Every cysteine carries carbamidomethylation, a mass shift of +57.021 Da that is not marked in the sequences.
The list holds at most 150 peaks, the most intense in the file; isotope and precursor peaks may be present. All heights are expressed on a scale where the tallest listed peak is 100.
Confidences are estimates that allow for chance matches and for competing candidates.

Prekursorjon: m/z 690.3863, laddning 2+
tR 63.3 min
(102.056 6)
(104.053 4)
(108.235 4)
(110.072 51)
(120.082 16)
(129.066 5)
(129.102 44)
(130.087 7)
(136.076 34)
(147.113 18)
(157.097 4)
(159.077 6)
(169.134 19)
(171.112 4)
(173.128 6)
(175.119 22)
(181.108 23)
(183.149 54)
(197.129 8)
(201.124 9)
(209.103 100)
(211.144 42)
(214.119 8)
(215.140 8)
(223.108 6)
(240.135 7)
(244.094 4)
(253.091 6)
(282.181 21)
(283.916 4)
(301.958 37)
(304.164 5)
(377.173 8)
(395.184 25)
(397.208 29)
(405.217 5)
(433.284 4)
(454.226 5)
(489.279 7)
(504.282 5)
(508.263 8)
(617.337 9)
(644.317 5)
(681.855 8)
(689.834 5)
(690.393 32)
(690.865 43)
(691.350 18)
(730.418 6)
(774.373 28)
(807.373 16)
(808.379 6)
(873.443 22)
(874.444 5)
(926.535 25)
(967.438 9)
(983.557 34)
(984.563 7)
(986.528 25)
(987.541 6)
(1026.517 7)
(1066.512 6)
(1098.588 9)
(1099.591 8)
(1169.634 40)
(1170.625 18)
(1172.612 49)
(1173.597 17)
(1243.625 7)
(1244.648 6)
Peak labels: y1 = 175.119 | a2 = 183.149 | b2 = 211.144 | AAA internal = 214.119 | ADG internal = 244.094 | b3 = 282.181 | b4 = 397.208 | b5 = 454.226 | y5 = 489.279 | y6 = 617.337 | y7 = 730.418 | y9 = 926.535 | y10 = 983.557 | y10 M+1 = 984.563 | y11 = 1098.588 | y11 M+1 = 1099.591 | y12 = 1169.634
Top candidate: PLADGPVIQAAATR (99%)
Mods: none | Elemental formula: C60H102N18O19 | Calculated monoisotopic mass: 1378.7569 Da | Mass error: +0.9 ppm | Explained intensity: 28% | Backbone bonds with an ion: 8 of 13 | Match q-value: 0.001 | Residues whose order the peaks leave open: P1-L2, P6-V7, A10-T13

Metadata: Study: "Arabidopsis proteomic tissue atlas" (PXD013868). Sample species: Arabidopsis thaliana. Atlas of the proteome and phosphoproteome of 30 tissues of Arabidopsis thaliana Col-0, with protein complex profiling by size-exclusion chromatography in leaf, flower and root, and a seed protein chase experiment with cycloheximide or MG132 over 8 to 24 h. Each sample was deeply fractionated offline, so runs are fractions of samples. Sample conditions: strain: Columbia-0; genotype: wild type. The digesting enzyme was trypsin. Instrument and fragmentation method: Q Exactive HF, HCD.